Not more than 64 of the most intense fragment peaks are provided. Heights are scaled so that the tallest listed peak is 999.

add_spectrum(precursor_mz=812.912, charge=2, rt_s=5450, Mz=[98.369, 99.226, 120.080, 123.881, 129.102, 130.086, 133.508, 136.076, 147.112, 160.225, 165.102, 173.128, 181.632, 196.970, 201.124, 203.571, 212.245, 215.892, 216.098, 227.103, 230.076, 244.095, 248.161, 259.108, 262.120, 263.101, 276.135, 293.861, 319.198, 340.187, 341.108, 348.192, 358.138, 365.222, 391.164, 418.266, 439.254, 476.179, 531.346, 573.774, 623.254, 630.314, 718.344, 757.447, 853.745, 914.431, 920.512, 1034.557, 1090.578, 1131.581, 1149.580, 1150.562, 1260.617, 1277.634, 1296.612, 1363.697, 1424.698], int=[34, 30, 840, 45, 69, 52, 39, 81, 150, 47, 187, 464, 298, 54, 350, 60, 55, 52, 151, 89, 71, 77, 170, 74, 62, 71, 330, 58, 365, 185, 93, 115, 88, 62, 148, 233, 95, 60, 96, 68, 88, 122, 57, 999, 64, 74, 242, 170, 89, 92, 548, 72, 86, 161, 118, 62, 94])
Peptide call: SLFQDNYPELVATK
Match probability: 99%
Elemental formula: C74H113N17O24; Explained intensity: 75%; Order not fixed by the main ion series: S1-L2, P8-E9
Annotation:
147.11 y1+ +K
248.16 y2+ +T
319.20 y3+ +A
418.27 y4+ +V
531.35 y5+ +L
757.45 y7+ +PE
920.51 y8+ +Y
1034.56 y9+ +N
1149.58 y10+ +D
1277.63 y11+ +Q
1424.70 y12+ +F
201.12 b2+ +SL
348.19 b3+ +F
129.10 y1-H2O+
130.09 y1-NH3+
1260.62 y11-NH3+
630.31 y11-H2O++
173.13 a2+
216.10 internal QD-CO
227.10 internal PE
230.08 internal DN
244.10 internal QD
276.14 internal FQ
340.19 internal PEL
358.14 internal QDN
391.16 internal FQD
439.25 internal PELV
120.08 F immonium
136.08 Y immonium

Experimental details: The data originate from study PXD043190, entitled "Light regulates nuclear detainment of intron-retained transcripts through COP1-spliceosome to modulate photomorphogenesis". The sample under study is from Arabidopsis thaliana. Sample details: genotype: DCS1 overexpression (YFP tag); treatment: immunoprecipitation bait DCS1 (YFP tag). Digestion was done with trypsin. The instrument was Orbitrap Fusion, and the fragmentation method was HCD.